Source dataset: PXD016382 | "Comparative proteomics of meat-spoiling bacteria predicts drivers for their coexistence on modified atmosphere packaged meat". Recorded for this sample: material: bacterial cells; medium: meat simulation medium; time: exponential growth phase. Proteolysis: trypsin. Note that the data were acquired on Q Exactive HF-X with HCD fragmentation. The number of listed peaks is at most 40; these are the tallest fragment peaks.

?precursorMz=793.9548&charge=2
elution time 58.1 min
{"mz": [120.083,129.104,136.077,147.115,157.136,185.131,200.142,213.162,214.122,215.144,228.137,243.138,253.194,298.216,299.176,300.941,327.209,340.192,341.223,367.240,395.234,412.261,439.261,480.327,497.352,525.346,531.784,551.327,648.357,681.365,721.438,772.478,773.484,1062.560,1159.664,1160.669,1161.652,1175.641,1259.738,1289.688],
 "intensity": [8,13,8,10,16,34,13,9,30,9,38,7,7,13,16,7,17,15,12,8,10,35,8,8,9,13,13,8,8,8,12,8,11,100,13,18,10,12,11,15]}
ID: ALINLPEDGLYQLK (secure)
Bond coverage: 7 of 13
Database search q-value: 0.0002
Residues whose order the peaks leave open: A1-L2, P6-D8, G9-L10, Y11-L13
What each peak is: 129.104 y1-H2O+, 136.077 Imm-Y, 147.115 y1+, 157.136 a2+, 185.131 b2+, 200.142 int. IN-CO, 228.137 int. IN, 298.216 b3+, 340.192 int. LPE, 341.223 int. LIN, 395.234 b4-NH3+, 412.261 b4+, 497.352 a5+, 525.346 b5+, 531.784 y9++, 551.327 y4+, 721.438 y6+, 1062.560 y9+, 1175.641 y10+, 1289.688 y11+